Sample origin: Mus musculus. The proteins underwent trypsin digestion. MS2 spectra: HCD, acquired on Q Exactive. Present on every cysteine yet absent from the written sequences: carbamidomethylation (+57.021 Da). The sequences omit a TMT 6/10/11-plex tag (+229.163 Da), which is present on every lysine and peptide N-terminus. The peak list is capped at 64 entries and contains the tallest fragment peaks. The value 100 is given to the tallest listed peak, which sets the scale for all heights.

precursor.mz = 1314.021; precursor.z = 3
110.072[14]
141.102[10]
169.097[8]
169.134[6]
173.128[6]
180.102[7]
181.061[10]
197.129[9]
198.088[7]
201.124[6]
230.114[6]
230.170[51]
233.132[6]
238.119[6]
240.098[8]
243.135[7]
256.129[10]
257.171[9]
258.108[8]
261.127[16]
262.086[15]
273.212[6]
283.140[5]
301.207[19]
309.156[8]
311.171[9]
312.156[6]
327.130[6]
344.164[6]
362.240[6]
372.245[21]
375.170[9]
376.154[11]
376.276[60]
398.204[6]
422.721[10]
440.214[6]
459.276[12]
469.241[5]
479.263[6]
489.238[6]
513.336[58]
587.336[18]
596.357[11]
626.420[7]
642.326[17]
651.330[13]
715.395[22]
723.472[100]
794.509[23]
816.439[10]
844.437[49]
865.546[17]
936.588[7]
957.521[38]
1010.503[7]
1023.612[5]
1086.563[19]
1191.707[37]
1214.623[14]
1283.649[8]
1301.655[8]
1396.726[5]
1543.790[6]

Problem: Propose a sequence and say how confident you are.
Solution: AASQQEIEQSIETLNM(+15.99)LM(+15.99)LDLEPASAAAPLHK
P(correct): 99%
Could also be: none in contention

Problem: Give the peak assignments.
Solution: y4 = 723.472, y1 = 376.276, y2 = 513.336, whole tag = 230.170, b6 = 844.437, b7 = 957.521, y10 = 1191.707, y5 = 794.509, b5 = 715.395, b2 = 372.245, b8 = 1086.563, b1 = 301.207, b4 = 587.336, y6 = 865.546, M(+15.99)L internal = 261.127, NM(+15.99) internal = 262.086, immonium H = 110.072, b9 = 1214.623, b3 = 459.276, y10^2 = 596.357, M(+15.99)LD internal = 376.154, PAS internal = 256.129, a6 = 816.439, PA-CO internal = 141.102, LNM(+15.99) internal = 375.170, AAAP internal = 311.171, y2^2 = 257.171, QE-H2O internal = 240.098, PA internal = 169.097, b10 = 1301.655, b10-H2O = 1283.649, QE internal = 258.108, y7 = 936.588, EI internal = 243.135, y3 = 626.420, b12 = 1543.790, SI internal = 201.124, LM(+15.99)LD internal = 489.238, M(+15.99)L-CO internal = 233.132, y4^2 = 362.240, a1 = 273.212, PASAA internal = 398.204, PAS-H2O internal = 238.119, ASA internal = 230.114, SI-CO internal = 173.128, b11-H2O = 1396.726, y8 = 1023.612, PASAAA internal = 469.241

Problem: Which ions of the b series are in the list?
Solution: b1, b2, b3, b4, b5, b6, b7, b8, b9, b10 and b12.